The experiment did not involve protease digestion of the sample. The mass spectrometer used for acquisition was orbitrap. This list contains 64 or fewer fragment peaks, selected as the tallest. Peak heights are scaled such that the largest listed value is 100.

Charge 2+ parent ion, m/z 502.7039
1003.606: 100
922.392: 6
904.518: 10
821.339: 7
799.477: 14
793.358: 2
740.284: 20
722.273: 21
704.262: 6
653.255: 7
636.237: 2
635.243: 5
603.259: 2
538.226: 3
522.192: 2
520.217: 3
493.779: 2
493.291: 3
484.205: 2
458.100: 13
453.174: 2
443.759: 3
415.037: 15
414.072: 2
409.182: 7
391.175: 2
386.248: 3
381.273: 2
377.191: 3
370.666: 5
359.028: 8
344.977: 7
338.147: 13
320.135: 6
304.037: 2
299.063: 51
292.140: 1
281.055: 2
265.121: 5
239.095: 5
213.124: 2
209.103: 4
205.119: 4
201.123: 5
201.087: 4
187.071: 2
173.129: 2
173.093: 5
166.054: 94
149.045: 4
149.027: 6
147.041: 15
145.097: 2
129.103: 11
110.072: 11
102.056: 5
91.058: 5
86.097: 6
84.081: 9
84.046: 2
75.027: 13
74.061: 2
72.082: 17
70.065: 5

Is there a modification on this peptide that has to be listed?
Yes, it carries oxidation on M9.

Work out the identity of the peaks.
72.08 [V immonium], 84.05 [E-H2O immonium], 102.06 [a_1+], 110.07 [H immonium], 166.05 [y_1+], 173.09 [a_2+], 201.09 [b_2+], 201.12 [y_2-CH4SO+], 265.12 [y_2+], 320.14 [b_3-H2O+], 338.15 [b_3+], 391.18 [b_4-H2O+], 409.18 [b_4+], 453.17 [internal HAED], 520.22 [b_5-H2O+], 538.23 [b_5+], 603.26 [y_6-CH4SO+], 635.24 [b_6-H2O+], 653.26 [b_6+], 722.27 [b_7-H2O+], 740.28 [b_7+], 821.34 [b_8-H2O+]

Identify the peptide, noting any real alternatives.
- EAHAEDSVM(+15.99)	99%